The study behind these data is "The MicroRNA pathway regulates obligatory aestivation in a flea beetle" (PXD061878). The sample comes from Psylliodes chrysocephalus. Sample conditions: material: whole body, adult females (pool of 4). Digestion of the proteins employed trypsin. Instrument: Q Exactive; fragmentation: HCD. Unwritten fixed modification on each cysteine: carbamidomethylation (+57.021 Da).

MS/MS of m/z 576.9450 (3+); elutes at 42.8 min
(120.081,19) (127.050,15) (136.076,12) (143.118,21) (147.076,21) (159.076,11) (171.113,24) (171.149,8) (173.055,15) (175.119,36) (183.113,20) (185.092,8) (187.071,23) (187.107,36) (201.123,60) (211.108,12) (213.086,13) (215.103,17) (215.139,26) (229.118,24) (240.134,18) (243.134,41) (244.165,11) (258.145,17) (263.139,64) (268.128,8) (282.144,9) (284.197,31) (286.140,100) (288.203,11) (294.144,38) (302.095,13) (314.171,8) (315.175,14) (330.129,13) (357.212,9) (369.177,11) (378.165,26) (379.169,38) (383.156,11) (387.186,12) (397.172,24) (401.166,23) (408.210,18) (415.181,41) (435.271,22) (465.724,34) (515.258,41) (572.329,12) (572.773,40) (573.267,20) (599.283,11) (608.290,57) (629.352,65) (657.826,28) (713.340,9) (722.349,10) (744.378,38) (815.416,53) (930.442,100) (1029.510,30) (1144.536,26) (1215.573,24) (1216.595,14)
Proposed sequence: GDIEVADVDADGHFIR 0.99
Modifications: none | Precursor mass error: +1.0 ppm | Bond coverage: 14 of 15 | Source protein: Lamin (PSYICH_LOCUS3194, A0A9P0CK42) | Protein positions: 441-456 | Protein's organism: Psylliodes chrysocephalus | Observed mass: 1727.813 Da | Order not fixed by the main ion series: G1-D2
Matched peaks: 120.081 F immonium | 143.118 internal-VA-28 | 159.076 internal-AD-28 | 171.113 internal-VA | 173.055 b2 | 175.119 y1 | 187.071 internal-AD | 187.107 internal-DV-28 | 201.123 internal-DI-28 | 215.103 internal-DV | 215.139 internal-IE-28 | 229.118 internal-DI | 243.134 internal-IE | 258.145 a3 | 268.128 b3-18 | 286.140 b3 | 288.203 y2 | 302.095 internal-DAD | 315.175 y5(2+) | 330.129 internal-DVD | 387.186 a4 | 397.172 b4-18 | 401.166 internal-ADVD | 408.210 y7(2+) | 415.181 b4 | 435.271 y3 | 465.724 y8(2+) | 515.258 y9(2+) | 572.329 y4 | 572.773 y10(2+) | 599.283 y11-18(2+) | 608.290 y11(2+) | 629.352 y5 | 657.826 y12(2+) | 713.340 y13-18(2+) | 722.349 y13(2+) | 744.378 y6 | 815.416 y7 | 930.442 y8 | 1029.510 y9 | 1144.536 y10 | 1215.573 y11